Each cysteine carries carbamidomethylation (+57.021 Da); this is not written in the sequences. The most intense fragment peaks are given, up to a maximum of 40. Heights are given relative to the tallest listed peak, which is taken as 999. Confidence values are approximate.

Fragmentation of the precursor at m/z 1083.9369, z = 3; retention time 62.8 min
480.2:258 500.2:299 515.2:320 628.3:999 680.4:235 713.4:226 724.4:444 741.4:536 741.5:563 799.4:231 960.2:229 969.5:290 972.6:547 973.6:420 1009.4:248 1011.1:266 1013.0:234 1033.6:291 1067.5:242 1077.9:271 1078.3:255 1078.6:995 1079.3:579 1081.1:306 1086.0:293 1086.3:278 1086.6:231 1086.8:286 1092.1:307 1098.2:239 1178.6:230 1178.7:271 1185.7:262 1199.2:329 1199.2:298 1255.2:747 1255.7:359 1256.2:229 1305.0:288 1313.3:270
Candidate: QTDGLLLLDVTPLTLGIETAGGVMTPLIK[GG]R (0.90)
Chemical formula: C144H249N37O45S | Monoisotopic mass: 3248.8054 Da | Error: -5.1 ppm | Bond coverage: 8 of 29 | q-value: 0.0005 | Residues the ladder does not order: Q1-L5, T11-A20, G21-V23, M24-R30
Assignments:
480.2 258 unknown
500.2 299 unknown
515.2 320 b5
628.3 999 b6
680.4 235 unknown
713.4 226 a7
724.4 444 b7-NH3
741.4 536 unknown
741.5 563 b7
799.4 231 y22^3+
960.2 229 unknown
969.5 290 b9
972.6 547 y7
973.6 420 y7 isotope
1009.4 248 unknown
1011.1 266 unknown
1013.0 234 unknown
1033.6 291 b20^2+
1067.5 242 unknown
1077.9 271 precursor-H2O^3+
1078.3 255 unknown
1078.6 995 unknown
1079.3 579 unknown
1081.1 306 b22-H2O^2+
1086.0 293 unknown
1086.3 278 unknown
1086.6 231 unknown
1086.8 286 unknown
1092.1 307 y20^2+
1098.2 239 unknown
1178.6 230 unknown
1178.7 271 unknown
1185.7 262 y10
1199.2 329 unknown
1199.2 298 unknown
1255.2 747 y23^2+
1255.7 359 unknown
1256.2 229 unknown
1305.0 288 unknown
1313.3 270 unknown

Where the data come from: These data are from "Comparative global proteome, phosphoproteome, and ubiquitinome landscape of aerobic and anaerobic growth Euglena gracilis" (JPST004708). Taxon: Euglena gracilis. The sample: strain: NIES-48; material: cells; treatment: anaerobic (sealed, dark, no shaking, 2 days); medium: nitrogen-free modified Cramer-Myers medium pH 3.5; extract: K-epsilon-GG ubiquitin remnant peptide enrichment; method: timsTOF HT, 60 min gradient, DDA. The protein sample was treated with trypsin for digestion. Fragments were measured at unit resolution, so match them within 0.5 m/z.